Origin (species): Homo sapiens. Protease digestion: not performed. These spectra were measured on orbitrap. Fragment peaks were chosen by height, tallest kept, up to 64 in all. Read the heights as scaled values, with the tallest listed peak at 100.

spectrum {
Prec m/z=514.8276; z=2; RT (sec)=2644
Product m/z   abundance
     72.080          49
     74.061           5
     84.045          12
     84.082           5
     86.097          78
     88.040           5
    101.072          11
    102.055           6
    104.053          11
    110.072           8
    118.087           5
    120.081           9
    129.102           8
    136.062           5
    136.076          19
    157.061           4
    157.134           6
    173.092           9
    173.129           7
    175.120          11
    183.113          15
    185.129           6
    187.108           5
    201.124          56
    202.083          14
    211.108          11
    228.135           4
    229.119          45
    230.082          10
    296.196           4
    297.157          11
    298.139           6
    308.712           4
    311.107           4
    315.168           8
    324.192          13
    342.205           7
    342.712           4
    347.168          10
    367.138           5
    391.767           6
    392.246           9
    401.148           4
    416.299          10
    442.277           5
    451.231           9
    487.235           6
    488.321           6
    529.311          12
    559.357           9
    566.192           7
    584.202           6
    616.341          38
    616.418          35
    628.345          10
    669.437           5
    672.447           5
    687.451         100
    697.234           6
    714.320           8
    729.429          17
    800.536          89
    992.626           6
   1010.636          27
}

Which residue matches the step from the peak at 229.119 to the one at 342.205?
The gap comes to 113.086. The residue that fits is leucine or isoleucine (L/I), residue mass 113.084.

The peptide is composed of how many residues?
9 residues.

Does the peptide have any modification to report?
No, there is none to report.

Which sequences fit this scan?
EVIATVIRK (prob. 0.90)

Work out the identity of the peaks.
imm. V: 72.080
imm. T: 74.061
imm. E-H2O: 84.045
imm. K-NH3: 84.082
imm. L/I: 86.097
a1: 102.055
y1-H2O: 129.102
int. IA-CO: 157.134
int. AT: 173.092
int. IA: 185.129
a2: 201.124
b2-H2O: 211.108
b2: 229.119
y5²⁺: 308.712
b3-H2O: 324.192
b3: 342.205
y7-H2O²⁺: 391.767
y3: 416.299
y5: 616.418
y6-H2O: 669.437
y6: 687.451
y7: 800.536

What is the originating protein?
Proteasome activator complex subunit 4 (PSME4, Q14997), residues 866 to 874.

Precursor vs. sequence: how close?
Theory gives m/z 514.8268; the error is then +1.6 ppm.

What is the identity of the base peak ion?
m/z 687.451 represents y6, namely the last 6 residues (ATVIRK), charge 1+.

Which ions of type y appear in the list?
y3, y5, y6 and y7.